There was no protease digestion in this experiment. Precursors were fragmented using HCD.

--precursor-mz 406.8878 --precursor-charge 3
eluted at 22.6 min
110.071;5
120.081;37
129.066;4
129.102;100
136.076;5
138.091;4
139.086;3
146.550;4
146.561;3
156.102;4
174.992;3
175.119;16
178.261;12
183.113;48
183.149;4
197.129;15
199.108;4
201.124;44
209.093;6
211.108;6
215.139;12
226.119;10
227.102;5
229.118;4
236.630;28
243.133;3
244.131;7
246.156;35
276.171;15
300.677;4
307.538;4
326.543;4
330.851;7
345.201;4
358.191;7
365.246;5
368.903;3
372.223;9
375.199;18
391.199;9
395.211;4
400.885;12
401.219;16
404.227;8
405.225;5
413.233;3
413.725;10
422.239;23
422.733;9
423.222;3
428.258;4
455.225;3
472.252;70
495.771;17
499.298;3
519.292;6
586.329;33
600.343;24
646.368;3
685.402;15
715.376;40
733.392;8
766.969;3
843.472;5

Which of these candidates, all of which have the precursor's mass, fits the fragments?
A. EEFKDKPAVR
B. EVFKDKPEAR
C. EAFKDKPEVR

Option B. b and y ions matched to peaks: 2 for A, 14 for B and 1 for C.

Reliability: near certain, 99%
Fragment assignments: imm. F = 120.081; y1 = 175.119; PE-CO internal = 199.108; a2 = 201.124; PE-H2O internal = 209.093; b2-H2O = 211.108; PE internal = 227.102; b2 = 229.118; y4^2 = 236.630; b4-NH3^2 = 244.131; y2 = 246.156; FK internal = 276.171; y5^2 = 300.677; y8^3 = 330.851; y6^2 = 358.191; KDK internal = 372.223; y3 = 375.199; FKD internal = 391.199; precursor-H2O^3 = 400.885; precursor-H2O^3 M+1 = 401.219; y7-H2O^2 = 413.233; b7-H2O^2 = 413.725; y7^2 = 422.239; b7^2 = 422.733; y4-NH3 = 455.225; y4 = 472.252; y8^2 = 495.771; FKDK internal = 519.292; y5 = 600.343; y6 = 715.376; y7 = 843.472